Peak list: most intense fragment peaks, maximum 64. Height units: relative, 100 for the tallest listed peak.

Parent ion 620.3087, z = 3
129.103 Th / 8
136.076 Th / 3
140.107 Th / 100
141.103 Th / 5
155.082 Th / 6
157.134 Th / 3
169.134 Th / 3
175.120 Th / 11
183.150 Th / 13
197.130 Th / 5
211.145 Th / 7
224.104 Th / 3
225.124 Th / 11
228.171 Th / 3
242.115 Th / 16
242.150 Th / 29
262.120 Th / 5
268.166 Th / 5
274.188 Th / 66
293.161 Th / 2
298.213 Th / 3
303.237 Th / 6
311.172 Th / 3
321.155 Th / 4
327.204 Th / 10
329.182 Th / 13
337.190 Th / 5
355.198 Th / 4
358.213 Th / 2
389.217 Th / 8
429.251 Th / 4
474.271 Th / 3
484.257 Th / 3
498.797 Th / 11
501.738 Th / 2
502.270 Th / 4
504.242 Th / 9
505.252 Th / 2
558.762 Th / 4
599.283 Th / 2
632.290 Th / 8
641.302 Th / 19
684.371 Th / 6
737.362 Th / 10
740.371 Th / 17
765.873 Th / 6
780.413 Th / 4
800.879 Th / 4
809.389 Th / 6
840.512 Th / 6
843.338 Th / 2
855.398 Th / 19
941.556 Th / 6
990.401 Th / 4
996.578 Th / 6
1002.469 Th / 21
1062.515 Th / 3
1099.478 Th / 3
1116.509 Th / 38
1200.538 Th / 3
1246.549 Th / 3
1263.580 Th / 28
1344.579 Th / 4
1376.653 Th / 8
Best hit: GK[+56.0262]SGPLFNFDVHDDVR
Est. probability: 90%
Mods: propionylation on K2; Chemical formula: C83H123N23O26; Precursor error: +1.8 ppm; Explained intensity: 64%; Cleavages seen: 14 of 15; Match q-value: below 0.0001; Observed mass: 1857.904 Da; Residues the ladder does not order: G1-K2
Fragment annotation: {"y1": 175.120, "y2": 274.188, "y3": 389.217, "y4": 504.242, "y5": 641.302, "y5++": 321.155, "y6": 740.371, "y7": 855.398, "y8": 1002.469, "y8++": 501.738, "y9": 1116.509, "y9++": 558.762, "y10": 1263.580, "y10++": 632.290, "y11": 1376.653, "y12++": 737.362, "y13++": 765.873, "y14++": 809.389, "b2": 242.150, "b3": 329.182, "y9-NH3": 1099.478, "y10-NH3": 1246.549, "y14-NH3++": 800.879, "b2-NH3": 225.124, "b3-H2O": 311.172, "int GP": 155.082, "int PL-CO": 183.150, "int PL": 211.145, "int SGP-H2O": 224.104, "int SGP": 242.115, "int FN": 262.120, "int GPL": 268.166, "int SGPL": 355.198, "int PLF": 358.213}

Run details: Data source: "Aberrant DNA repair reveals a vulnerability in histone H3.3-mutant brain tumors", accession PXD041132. Sample origin: Homo sapiens. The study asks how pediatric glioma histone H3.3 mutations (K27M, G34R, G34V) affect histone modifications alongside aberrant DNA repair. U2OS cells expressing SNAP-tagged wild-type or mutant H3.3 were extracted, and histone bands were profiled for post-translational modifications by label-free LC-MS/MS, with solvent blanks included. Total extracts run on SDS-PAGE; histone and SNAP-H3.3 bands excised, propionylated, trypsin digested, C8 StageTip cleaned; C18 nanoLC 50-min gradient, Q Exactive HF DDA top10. The digest was prepared with trypsin. Spectra were recorded on Q Exactive HF using HCD fragmentation.